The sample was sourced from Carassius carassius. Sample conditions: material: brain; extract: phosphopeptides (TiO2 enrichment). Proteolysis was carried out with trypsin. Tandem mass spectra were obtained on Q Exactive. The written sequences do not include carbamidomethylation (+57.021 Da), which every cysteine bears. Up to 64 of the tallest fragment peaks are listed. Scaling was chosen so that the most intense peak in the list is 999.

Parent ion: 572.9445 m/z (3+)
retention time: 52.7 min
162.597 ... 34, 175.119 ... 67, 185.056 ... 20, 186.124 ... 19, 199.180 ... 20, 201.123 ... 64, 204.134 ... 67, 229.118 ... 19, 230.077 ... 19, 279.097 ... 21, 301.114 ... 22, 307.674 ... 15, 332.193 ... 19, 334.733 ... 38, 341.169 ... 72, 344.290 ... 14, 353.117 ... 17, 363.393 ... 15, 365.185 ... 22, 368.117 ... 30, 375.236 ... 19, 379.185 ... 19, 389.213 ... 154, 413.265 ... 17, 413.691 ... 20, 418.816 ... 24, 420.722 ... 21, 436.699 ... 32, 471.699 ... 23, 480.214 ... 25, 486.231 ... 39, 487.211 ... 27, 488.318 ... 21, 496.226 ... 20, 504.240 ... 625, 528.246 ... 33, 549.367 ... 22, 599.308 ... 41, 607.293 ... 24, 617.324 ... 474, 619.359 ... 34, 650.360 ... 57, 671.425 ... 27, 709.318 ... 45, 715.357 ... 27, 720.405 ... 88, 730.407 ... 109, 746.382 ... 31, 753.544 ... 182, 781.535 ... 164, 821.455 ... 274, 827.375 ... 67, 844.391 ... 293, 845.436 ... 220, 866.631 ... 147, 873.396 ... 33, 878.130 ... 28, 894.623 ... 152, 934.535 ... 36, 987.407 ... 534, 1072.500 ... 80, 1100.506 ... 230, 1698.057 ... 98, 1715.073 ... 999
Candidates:
1. DDHKNVYDILDGQGK 99%
Chemical formula: C73H113N21O27 | Monoisotopic mass: 1715.8115 Da | Share of listed intensity explained: 46% | Backbone bonds with an ion: 9 of 14 | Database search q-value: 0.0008 | Protein match: CD276 antigen-like (LOC113065034, A0A6P6M7S0) | Residues: 53-67 | Observed mass: 1715.812 Da
Marked peaks: y2-H2O at 186.12, int DI-CO at 201.12, y2 at 204.13, int DI at 229.12, int YD at 279.10, int DGQ at 301.11, y3 at 332.19, b3 at 368.12, y4 at 389.21, b7++ at 436.70, y5-H2O at 486.23, y5-NH3 at 487.21, y5 at 504.24, y6-H2O at 599.31, b10++ at 607.29, y6 at 617.32, b6 at 709.32, y7 at 730.41, y8 at 845.44, b8 at 987.41, a9 at 1072.50, b9 at 1100.51